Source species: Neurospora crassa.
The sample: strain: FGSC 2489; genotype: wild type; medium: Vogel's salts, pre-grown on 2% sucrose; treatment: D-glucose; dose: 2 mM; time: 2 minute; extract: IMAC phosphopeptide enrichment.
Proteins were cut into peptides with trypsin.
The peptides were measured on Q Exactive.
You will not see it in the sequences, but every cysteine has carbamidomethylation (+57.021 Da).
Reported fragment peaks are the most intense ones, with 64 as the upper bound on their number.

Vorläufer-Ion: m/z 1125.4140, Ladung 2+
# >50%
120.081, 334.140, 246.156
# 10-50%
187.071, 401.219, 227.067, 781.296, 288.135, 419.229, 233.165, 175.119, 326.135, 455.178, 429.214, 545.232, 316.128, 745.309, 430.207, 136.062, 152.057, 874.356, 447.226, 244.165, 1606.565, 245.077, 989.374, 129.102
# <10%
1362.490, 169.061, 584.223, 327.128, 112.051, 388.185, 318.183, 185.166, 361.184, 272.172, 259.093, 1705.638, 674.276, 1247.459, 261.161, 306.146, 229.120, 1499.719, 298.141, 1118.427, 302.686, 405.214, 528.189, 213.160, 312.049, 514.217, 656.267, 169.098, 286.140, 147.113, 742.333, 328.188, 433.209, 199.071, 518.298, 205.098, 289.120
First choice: EGFIVDEDEEDEAEDS(+79.97)DAR
Confidence: 99%
Alternative assignments: none
PTMs: phosphorylation on S16
Chemical formula: C87H129N22O46P
Theoretical neutral mass: 2248.8169 Da
Bonds covered: 7 of 18
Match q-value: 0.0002
Observed mass: 2248.813 Da
Residues the ladder does not order: E1-G2, V5-D15
Assigned peaks: imm F 120.081, b2-H2O+ 169.061, y1+ 175.119, int. IV-CO 185.166, b2+ 187.071, int. GF 205.098, int. IV 213.160, int. DE-H2O 227.067, int. FI-CO 233.165, int. DE 245.077, y2+ 246.156, int. EE 259.093, int. FI 261.161, a3+ 306.146, b3-H2O+ 316.128, int. GFI 318.183, int. IVD 328.188, b3+ 334.140, y3+ 361.184, a4+ 419.229, b4-H2O+ 429.214, y4-H3PO4+ 430.207, b4+ 447.226, y4+ 528.189, y5-H3PO4+ 545.232, y6-H3PO4+ 674.276, y7-H3PO4+ 745.309, y8-H3PO4+ 874.356, y9-H3PO4+ 989.374, y10-H3PO4+ 1118.427, y11-H3PO4+ 1247.459, y12-H3PO4+ 1362.490, y14-H3PO4+ 1606.565, y15-H3PO4+ 1705.638